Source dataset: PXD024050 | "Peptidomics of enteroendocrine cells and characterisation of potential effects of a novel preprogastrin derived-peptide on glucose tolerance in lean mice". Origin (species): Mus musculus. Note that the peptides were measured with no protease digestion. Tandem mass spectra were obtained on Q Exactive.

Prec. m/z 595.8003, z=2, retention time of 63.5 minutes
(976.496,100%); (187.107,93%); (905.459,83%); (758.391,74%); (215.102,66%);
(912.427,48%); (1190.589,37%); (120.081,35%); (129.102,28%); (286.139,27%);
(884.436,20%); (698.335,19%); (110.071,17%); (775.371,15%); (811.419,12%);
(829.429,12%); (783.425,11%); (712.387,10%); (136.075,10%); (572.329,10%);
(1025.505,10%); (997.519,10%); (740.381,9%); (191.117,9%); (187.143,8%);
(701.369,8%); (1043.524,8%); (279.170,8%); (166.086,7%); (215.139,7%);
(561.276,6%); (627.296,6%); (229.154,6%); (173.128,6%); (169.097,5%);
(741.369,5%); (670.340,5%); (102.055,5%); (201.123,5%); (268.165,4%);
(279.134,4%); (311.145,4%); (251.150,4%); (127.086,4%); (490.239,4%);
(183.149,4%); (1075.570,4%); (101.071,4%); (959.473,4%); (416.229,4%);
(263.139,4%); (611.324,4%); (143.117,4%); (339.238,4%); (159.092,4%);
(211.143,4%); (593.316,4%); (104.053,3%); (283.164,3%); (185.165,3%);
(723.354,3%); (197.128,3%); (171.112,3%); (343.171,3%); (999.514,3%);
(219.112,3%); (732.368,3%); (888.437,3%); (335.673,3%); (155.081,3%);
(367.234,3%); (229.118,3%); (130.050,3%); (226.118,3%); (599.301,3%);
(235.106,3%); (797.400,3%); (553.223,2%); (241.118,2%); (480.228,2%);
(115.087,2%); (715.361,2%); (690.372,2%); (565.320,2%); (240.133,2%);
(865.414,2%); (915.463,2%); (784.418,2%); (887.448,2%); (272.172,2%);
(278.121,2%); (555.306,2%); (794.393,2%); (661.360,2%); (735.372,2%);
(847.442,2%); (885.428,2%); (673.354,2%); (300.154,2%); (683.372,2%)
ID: DVAFGERHLF [very strong]
Calculated mass: 1189.5880 Da; Precursor error: -1.6 ppm; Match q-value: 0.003; Measured neutral mass: 1189.586 Da
Interpreted peaks:
102.055,immonium E
110.071,immonium H
120.081,immonium F
143.117,int VA-CO
166.086,y1
171.112,int VA
187.107,a2
191.117,int AF-CO
215.102,b2
219.112,int AF
251.150,int HL
279.170,y2
286.139,b3
343.171,int GER
416.229,y3
480.228,int GERH
490.239,int FGER
555.306,y4-NH3
572.329,y4
701.369,y5
740.381,y6-H2O
741.369,y6-NH3
758.391,y6
775.371,b7
884.436,a8
887.448,y7-H2O
888.437,y7-NH3
905.459,y7
912.427,b8
959.473,y8-NH3
976.496,y8
997.519,a9
1025.505,b9
1075.570,y9
1190.589,prec